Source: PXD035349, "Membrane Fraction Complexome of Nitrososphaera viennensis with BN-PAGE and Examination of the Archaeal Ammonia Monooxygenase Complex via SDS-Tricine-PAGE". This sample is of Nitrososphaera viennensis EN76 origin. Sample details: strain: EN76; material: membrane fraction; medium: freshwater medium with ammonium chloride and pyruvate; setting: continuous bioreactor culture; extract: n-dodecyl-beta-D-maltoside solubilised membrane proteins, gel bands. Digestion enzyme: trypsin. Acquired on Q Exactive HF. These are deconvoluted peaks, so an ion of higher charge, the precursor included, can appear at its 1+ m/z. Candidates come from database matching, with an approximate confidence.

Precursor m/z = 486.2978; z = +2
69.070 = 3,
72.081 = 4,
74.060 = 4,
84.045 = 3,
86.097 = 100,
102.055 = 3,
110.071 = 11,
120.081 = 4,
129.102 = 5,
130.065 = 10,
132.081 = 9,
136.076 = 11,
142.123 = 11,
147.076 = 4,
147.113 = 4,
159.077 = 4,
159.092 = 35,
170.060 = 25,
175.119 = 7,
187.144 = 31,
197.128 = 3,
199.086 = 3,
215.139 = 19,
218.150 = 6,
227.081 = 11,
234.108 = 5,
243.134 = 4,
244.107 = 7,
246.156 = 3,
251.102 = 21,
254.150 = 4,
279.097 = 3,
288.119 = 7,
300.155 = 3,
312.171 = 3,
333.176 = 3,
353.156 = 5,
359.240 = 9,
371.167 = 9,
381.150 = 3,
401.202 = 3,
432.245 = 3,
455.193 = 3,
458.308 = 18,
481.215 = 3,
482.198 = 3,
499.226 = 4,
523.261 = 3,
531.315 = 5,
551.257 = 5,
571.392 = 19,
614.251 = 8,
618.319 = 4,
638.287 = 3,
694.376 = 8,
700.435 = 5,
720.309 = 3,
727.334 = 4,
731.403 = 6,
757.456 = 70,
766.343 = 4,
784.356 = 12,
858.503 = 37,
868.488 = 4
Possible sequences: {"ITGEIVIAR": 0.99}
Modifications: none | Monoisotopic mass: 970.5811 Da | Share of listed intensity explained: 55% | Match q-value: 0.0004 | Protein's organism: Nitrososphaera viennensis | Measured neutral mass: 970.581 Da | Stretches of unproven order: none
Assignments: 72.081 -> imm V; 74.060 -> imm T; 84.045 -> imm E-H2O; 86.097 -> imm L/I; 102.055 -> imm E; 159.077 -> int(TG); 175.119 -> y1+; 187.144 -> a2+; 197.128 -> b2-H2O+; 215.139 -> b2+; 243.134 -> int(EI); 246.156 -> y2+; 254.150 -> b3-H2O+; 288.119 -> int(TGE); 300.155 -> int(GEI); 359.240 -> y3+; 401.202 -> b4+; 458.308 -> y4+; 571.392 -> y5+; 700.435 -> y6+; 757.456 -> y7+; 858.503 -> y8+